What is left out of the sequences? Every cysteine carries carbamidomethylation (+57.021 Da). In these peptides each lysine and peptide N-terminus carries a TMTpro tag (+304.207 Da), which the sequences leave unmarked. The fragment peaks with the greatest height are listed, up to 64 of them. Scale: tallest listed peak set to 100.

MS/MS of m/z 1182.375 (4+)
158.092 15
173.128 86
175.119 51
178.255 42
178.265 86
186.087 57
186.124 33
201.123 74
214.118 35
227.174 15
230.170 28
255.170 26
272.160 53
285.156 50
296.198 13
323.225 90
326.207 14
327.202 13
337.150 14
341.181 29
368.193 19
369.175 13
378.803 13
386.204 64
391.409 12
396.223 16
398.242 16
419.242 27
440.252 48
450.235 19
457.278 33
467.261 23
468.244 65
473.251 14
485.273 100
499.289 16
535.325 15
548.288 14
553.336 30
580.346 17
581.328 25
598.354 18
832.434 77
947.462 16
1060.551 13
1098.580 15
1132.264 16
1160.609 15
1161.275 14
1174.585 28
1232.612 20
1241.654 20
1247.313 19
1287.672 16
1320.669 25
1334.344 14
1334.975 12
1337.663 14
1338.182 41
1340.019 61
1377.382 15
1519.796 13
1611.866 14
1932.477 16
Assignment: SLANVILGGYGTTSTAGGKPMEISGTHTEINLDNAVEMIR
Probability: 0.60
Peak labels:
y1-NH3: 158.092
y1: 175.119
y3: 419.242
y4: 548.288
y7: 832.434
y8: 947.462
y9: 1060.551
y10: 1174.585
y11: 1287.672

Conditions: Biological source: Mus musculus. Sample details: material: heart. The digest was prepared with trypsin. The mass spectrometer used was Orbitrap Fusion Lumos, with HCD as the fragmentation method.